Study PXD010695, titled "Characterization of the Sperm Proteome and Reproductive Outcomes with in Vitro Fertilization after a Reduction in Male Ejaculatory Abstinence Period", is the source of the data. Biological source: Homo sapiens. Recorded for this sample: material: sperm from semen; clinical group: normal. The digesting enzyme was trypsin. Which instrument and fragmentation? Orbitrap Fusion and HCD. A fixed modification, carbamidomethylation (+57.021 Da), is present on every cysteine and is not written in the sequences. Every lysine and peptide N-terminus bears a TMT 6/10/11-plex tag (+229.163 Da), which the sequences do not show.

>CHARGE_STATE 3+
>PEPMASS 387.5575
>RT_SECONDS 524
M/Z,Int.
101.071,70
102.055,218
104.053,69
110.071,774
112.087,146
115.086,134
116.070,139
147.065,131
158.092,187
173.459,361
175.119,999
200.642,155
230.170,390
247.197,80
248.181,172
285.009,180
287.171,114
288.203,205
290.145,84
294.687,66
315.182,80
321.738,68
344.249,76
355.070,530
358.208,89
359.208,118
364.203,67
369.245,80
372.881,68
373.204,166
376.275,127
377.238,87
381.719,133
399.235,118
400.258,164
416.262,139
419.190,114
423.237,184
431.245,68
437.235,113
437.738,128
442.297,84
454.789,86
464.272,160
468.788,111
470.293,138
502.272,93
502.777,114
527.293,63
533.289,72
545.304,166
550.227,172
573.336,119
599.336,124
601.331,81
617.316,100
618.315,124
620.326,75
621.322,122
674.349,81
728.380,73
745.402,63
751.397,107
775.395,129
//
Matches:
1) RTEEQLR (confident, 99%)
Molecular formula: C45[13C]4H86N15[15N]O16 | Precursor error: -0.5 ppm | Matched intensity: 37% | Backbone bonds with an ion: 6 of 6 | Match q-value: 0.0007 | Protein: Tumor necrosis factor alpha-induced protein 3 (TNFAIP3, P21580) | Organism: Homo sapiens | Precursor neutral mass: 1159.651 Da | Stretches of unproven order: none
Assignments:
175.12 → y1+
288.20 → y2+
416.26 → y3+
545.30 → y4+
674.35 → y5+
775.40 → y6+
745.40 → b4+
373.20 → b4++
437.24 → b5++
158.09 → y1-NH3+
399.24 → y3-NH3+
527.29 → y4-H2O+
470.29 → b2-NH3+
599.34 → b3-NH3+
728.38 → b4-NH3+
364.20 → b4-H2O++
101.07 → imm Q
102.06 → imm E
112.09 → imm R-NH3
230.17 → cleaved tag